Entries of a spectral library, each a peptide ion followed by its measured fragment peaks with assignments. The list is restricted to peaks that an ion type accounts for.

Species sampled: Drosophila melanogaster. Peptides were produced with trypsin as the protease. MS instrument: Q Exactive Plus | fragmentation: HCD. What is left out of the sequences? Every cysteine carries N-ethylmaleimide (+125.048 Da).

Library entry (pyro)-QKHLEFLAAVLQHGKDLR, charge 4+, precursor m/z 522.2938
* 171.113  6% int. AV
* 175.119  15% y1
* 185.165  10% int. VL-CO
* 213.160  7% int. VL
* 233.165  7% int. FL-CO
* 242.150  18% int. LQ
* 261.160  5% int. FL
* 288.203  100% y2
* 355.235  5% int. LAAV
* 363.206  13% y6²⁺
* 379.208  4% int. LQH
* 383.698  13% b6²⁺
* 403.231  6% y3
* 418.724  8% y7-NH3²⁺
* 427.237  6% y7²⁺
* 431.234  5% b7-H2O²⁺
* 440.241  7% b7²⁺
* 475.761  5% b8²⁺
* 476.259  6% b8²⁺ 13C
* 483.778  38% y8²⁺
* 490.278  13% b4
* 533.312  38% y9²⁺
* 568.831  69% y10²⁺
* 588.347  22% y5
* 595.344  4% y11-H2O²⁺
* 604.349  85% y11²⁺
* 619.318  13% b5
* 660.891  9% y12²⁺
* 725.404  29% y6
* 748.377  5% b6-H2O
* 766.389  25% b6
* 778.420  7% b14²⁺
* 853.464  14% y7
* 879.472  12% b7
* 950.511  6% b8
* 966.547  9% y8
* 1021.549  5% b9
Reliability: 99%

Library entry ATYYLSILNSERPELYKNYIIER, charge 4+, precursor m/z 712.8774
* 296.197  10% int. LSI-H2O
* 314.208  9% int. LSI
* 318.145  47% b3-H2O
* 336.155  11% b3
* 346.176  8% int. YLS-H2O
* 364.187  10% int. YLS
* 417.246  8% y3
* 440.217  8% int. YYL
* 471.224  12% a4
* 499.219  7% b4
* 530.330  8% y4
* 642.003  8% y15³⁺
* 679.700  18% y16³⁺
* 693.393  14% y5
* 717.391  24% y17³⁺
* 746.404  68% y18³⁺
* 784.098  69% y19³⁺
* 797.445  11% y12²⁺
* 807.438  33% y6
* 838.452  33% y20³⁺
* 861.965  12% y13²⁺
* 892.809  17% y21³⁺
* 905.479  22% y14²⁺
* 935.534  8% y7
* 953.987  12% y15-NH3²⁺
* 962.500  84% y15²⁺
* 1010.531  10% y16-NH3²⁺
* 1019.042  100% y16²⁺
* 1075.583  27% y17²⁺
* 1110.595  9% y18-NH3²⁺
* 1119.100  86% y18²⁺
* 1175.642  36% y19²⁺
Reliability: 99%